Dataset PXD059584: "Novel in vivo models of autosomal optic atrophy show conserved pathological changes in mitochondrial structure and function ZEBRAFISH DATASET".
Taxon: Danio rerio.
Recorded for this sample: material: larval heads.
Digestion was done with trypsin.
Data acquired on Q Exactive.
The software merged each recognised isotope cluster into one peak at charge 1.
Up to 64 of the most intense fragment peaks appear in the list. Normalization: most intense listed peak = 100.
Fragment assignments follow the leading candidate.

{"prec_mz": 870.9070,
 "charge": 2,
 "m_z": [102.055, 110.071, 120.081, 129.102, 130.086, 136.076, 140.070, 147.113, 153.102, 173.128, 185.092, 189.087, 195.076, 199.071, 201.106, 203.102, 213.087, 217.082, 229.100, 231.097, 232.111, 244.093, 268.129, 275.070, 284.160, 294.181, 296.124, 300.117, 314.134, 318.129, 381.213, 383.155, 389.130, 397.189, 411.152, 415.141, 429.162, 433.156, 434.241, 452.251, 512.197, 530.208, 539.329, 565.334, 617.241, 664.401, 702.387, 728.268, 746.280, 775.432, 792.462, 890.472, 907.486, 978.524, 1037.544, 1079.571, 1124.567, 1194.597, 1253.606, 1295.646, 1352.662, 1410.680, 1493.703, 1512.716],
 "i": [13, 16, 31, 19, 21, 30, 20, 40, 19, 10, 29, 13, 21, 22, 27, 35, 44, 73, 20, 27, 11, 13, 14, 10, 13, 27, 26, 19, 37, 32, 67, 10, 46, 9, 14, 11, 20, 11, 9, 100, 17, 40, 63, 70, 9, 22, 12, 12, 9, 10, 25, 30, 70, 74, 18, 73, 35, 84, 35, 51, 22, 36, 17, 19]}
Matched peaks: 539.329: y5; 702.387: y6 +Y; 890.472: y8 +ST; 1037.544: y9 +F; 1124.567: y10 +S; 1253.606: y11 +E; 1352.662: y12 +V; 1512.716: y13 +C(cam); 229.100: b2 +PM; 389.130: b3 +C(cam); 617.241: b5 +VE; 201.106: a2; 102.055: E immonium; 120.081: F immonium; 136.076: Y immonium
Best hit: PMC(cam)VESFSTYPPLGR, firm, 99%
Formula: C77H117N19O23S2
Error: -1.0 ppm
Taxon: Danio rerio
Measured neutral mass: 1739.799 Da